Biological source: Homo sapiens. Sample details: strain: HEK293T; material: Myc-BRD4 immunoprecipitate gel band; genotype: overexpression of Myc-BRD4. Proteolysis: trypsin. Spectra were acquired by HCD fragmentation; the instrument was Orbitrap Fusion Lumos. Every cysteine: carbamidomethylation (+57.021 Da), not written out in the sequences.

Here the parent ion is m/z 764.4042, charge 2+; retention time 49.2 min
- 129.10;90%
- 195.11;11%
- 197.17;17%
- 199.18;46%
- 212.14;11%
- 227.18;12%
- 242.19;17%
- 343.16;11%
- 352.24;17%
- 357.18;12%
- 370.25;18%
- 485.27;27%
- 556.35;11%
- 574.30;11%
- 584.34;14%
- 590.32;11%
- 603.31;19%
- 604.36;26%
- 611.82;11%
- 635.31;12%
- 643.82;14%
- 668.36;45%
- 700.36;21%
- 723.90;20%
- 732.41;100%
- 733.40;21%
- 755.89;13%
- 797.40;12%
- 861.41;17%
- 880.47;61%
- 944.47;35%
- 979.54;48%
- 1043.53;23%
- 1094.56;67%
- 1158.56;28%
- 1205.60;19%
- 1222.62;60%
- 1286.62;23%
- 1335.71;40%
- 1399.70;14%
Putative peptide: KLQDVFEM[+15.9949]RFAK
Confidence in the match: confident
Could also be: -
PTMs: oxidation on M8
Formula: C69H110N18O19S
Monoisotopic mass: 1526.7915 Da
Error: +1.5 ppm
Share of listed intensity explained: 82%
Bond coverage: 7 of 11
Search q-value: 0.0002
Precursor neutral mass: 1526.794 Da
Fragment matches: 129.10 -> y1-H2O, 242.19 -> b2, 343.16 -> int QDV, 352.24 -> b3-H2O, 357.18 -> int LQD, 370.25 -> b3, 485.27 -> b4, 556.35 -> a5, 584.34 -> b5, 604.36 -> y5-CH4SO, 611.82 -> y10-CH4SO 2+, 635.31 -> y10-NH3 2+, 643.82 -> y10 2+, 668.36 -> y5, 700.36 -> y11 2+, 732.41 -> parent-CH4SO 2+, 733.40 -> y6-CH4SO, 755.89 -> parent-NH3 2+, 797.40 -> y6, 880.47 -> y7-CH4SO, 944.47 -> y7, 979.54 -> y8-CH4SO, 1043.53 -> y8, 1094.56 -> y9-CH4SO, 1158.56 -> y9, 1222.62 -> y10-CH4SO, 1286.62 -> y10, 1335.71 -> y11-CH4SO, 1399.70 -> y11